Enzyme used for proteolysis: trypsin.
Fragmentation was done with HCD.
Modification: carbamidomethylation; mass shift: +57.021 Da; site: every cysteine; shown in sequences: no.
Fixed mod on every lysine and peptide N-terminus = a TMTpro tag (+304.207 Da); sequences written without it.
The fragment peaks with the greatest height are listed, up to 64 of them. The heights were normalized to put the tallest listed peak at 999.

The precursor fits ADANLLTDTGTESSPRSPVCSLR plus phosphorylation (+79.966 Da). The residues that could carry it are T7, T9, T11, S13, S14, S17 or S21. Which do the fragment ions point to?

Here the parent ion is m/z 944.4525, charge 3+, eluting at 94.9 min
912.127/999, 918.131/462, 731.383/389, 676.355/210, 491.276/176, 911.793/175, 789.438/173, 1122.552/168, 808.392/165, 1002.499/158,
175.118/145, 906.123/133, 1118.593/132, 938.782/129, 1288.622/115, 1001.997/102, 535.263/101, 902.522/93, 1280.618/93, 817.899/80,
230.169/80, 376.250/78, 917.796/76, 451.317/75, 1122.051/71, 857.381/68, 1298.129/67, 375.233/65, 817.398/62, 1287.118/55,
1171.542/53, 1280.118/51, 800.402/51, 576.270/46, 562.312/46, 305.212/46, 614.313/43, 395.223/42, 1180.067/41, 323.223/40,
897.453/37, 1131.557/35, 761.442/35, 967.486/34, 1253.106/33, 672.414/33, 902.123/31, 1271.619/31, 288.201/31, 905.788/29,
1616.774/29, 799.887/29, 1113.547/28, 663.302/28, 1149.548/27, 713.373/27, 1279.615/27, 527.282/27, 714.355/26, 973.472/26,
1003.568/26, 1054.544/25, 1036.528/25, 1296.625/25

What is seen for y9++ at 576.270 and b16++ at 967.486 fits S17 and does not fit S14. The signal assigned to y9++ at 576.270 and b16++ at 967.486 is compatible with S17 and not with S13. Placement on S17 fits y3 at 375.233, y4 at 535.263 and y6 at 731.383; placement on S21 does not. Modification site S17, peptide ADANLLTDTGTESSPRS[Phospho]PVCSLR.

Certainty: 98%
What each peak is: {"y1": 175.118, "y2": 288.201, "y3": 375.233, "y4": 535.263, "y6": 731.383, "y9++": 576.270, "y11++": 663.302, "y15++": 857.381, "b1": 376.250, "b2": 491.276, "b3": 562.312, "b4": 676.355, "b5": 789.438, "b6": 902.522, "b7": 1003.568, "b8": 1118.593, "b16++": 967.486, "y6-H2O": 713.373, "y6-NH3": 714.355, "y7-H3PO4": 800.402, "y9-H3PO4++": 527.282, "y11-H3PO4++": 614.313, "y15-H3PO4++": 808.392, "y21-H3PO4++": 1122.051, "b17-H3PO4++": 1001.997, "b20-H3PO4++": 1180.067, "a5": 761.442, "parent-H3PO4+++": 911.793, "parent-NH3+++": 938.782, "intact tag": 305.212, "b17-H3PO4++ isotope": 1002.499, "y21-H3PO4++ isotope": 1122.552}